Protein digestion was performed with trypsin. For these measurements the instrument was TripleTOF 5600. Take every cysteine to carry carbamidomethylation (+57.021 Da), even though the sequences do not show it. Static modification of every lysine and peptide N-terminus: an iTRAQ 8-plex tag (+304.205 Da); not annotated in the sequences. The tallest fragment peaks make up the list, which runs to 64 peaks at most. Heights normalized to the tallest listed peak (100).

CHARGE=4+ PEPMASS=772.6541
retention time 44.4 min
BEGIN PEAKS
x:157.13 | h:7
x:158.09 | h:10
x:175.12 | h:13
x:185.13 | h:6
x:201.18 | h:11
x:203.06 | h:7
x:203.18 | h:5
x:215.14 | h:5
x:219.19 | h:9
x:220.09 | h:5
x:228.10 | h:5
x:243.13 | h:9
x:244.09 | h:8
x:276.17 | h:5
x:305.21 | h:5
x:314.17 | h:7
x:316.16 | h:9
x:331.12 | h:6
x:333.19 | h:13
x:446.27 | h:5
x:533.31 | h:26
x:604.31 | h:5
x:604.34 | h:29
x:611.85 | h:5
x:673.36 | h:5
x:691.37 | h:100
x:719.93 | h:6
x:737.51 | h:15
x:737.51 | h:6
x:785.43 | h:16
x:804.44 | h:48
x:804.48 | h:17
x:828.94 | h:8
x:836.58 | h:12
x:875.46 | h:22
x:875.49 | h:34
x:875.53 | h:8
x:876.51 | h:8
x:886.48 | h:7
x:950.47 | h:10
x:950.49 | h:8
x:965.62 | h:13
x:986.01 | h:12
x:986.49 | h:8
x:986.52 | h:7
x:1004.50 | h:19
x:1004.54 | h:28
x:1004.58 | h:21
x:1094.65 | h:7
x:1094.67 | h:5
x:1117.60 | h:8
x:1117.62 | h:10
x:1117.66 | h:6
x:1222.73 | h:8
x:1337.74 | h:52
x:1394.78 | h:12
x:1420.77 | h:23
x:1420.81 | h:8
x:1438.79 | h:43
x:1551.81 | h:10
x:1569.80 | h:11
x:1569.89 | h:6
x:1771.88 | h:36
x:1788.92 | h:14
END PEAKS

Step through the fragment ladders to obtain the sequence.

From precursor m/z 772.6541 and charge 4+, the neutral mass comes to 3086.587 Da.

From the C-terminus, the y series, with water plus one proton (19.018) as its origin:
y1 175.12: +156.10 = R
y2 276.17: +101.05 = T
y3 333.19: +57.02 = G
y4 446.27: +113.08 = L/I
y5 533.31: +87.04 = S
y6 604.34: +71.03 = A
y7 691.37: +87.03 = S
y8 804.44: +113.07 = L/I
y9 875.49: +71.05 = A
y10 1004.54: +129.05 = E
y11 1117.62: +113.08 = L/I
Intact peptide (MH+) less the final y ion: 1969.97 = a gap, not read here

b fragments, read from the N-terminus, starting with one proton (1.007):
b1 737.51: +736.50 = K(+304.21) with the terminal +304.21
b2 836.58: +99.07 = V
b3 965.62: +129.04 = E
b4 1094.67: +129.05 = E
b5 1222.73: +128.06 = Q
b6 1337.74: +115.01 = D
b7 1438.79: +101.05 = T
b ion 1771.88: +333.09 = a gap, not read here

The complement of y 1117.62 lies 199.10 from b 1771.88: a gap, perhaps A + Q

Putting the steps together: KVEEQDT[333.09 Da][199.10 Da]LEALSASLGTR. This is not a full sequence. Leu and Ile weigh the same, so both are written L.

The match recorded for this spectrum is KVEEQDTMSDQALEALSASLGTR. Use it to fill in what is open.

333.09: MSD, 333.099 by calculation
199.10: QA, 199.096 by calculation
Its calculated mass is 3086.602 Da, and the precursor gives 3086.587.

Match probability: 0.99
Annotated peaks: internal-AL-CO at 157.13 | y1-NH3 at 158.09 | y1 at 175.12 | internal-AL at 185.13 | internal-LE-CO at 215.14 | internal-LE at 243.13 | internal-QD at 244.09 | y2 at 276.17 | intact tag at 305.21 | internal-ALE at 314.17 | y3-NH3 at 316.16 | internal-SDQ at 331.12 | y3 at 333.19 | y4 at 446.27 | y5 at 533.31 | y6 at 604.34 | y7-H2O at 673.36 | y7 at 691.37 | b1 at 737.51 | b8^2+ at 785.43 | y8 at 804.44 | b9^2+ at 828.94 | b2 at 836.58 | y9 at 875.49 | b11^2+ at 950.49 | b3 at 965.62 | b12^2+ at 986.01 | y10-H2O at 986.52 | y10 at 1004.54 | b4 at 1094.67 | y11 at 1117.62 | b5 at 1222.73 | b6 at 1337.74 | b7-H2O at 1420.77 | b7 at 1438.79 | b8-H2O at 1551.81 | b10 at 1771.88